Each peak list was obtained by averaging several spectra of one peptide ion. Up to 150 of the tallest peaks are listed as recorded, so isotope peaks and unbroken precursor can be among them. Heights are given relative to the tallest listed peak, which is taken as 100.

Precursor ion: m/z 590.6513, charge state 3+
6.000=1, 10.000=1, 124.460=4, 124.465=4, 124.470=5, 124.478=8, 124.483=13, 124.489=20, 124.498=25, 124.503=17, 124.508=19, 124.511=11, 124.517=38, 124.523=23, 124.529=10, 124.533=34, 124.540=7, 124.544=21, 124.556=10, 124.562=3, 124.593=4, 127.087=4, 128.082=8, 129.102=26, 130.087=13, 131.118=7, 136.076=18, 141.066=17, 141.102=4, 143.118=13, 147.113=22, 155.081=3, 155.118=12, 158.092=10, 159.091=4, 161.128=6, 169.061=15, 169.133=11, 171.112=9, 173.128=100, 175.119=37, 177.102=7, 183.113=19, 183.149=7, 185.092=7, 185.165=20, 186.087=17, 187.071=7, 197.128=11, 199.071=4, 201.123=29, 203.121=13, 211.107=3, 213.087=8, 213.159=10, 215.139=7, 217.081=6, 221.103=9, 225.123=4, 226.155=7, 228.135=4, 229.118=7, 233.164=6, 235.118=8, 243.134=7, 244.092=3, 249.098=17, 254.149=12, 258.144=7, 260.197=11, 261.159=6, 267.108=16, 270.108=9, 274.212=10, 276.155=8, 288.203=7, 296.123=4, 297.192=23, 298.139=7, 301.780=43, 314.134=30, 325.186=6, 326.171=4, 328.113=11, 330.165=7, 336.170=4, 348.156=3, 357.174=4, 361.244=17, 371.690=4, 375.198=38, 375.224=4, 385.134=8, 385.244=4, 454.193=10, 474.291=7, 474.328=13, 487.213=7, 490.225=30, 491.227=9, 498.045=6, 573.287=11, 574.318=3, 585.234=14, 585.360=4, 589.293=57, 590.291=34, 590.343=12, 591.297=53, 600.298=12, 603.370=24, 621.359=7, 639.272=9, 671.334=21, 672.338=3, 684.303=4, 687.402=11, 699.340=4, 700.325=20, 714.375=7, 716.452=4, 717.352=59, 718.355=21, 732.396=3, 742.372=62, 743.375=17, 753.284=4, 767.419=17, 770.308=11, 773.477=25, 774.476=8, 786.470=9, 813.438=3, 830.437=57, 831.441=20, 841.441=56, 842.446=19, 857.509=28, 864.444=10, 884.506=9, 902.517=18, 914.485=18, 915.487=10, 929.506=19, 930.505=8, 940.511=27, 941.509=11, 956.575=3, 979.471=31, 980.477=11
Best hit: KGDE[Carbamidomethyl]IAAVVLQVDAER, probability 0.45 / KGD[Carbamidomethyl]EIAAVVLQVDAER, probability 0.40 / K[Carbamidomethyl]GDEIAAVVLQVDAER, probability 0.15
Protein match: Small ribosomal subunit protein bS1 (rpsA, P0AG67) | Protein's organism: Escherichia coli
Explained peaks under the best match: [(158.09, "y1-NH3"), (175.12, "y1"), (336.17, "b6++"), (371.69, "b7++"), (375.20, "y3"), (487.21, "b4"), (490.23, "y4"), (491.23, "y4 isotope"), (600.30, "b5"), (671.33, "b6"), (672.34, "b6 isotope"), (699.34, "y6-H2O"), (700.33, "y6-NH3"), (714.38, "a7"), (717.35, "y6"), (718.36, "y6 isotope"), (742.37, "b7"), (743.38, "b7 isotope"), (813.44, "a8"), (830.44, "y7"), (831.44, "y7 isotope"), (841.44, "b8"), (842.45, "b8 isotope"), (929.51, "y8"), (930.51, "y8 isotope"), (940.51, "b9"), (941.51, "b9 isotope")]

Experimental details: In terms of species, the sample is from Escherichia coli. Ion dissociation was performed by HCD.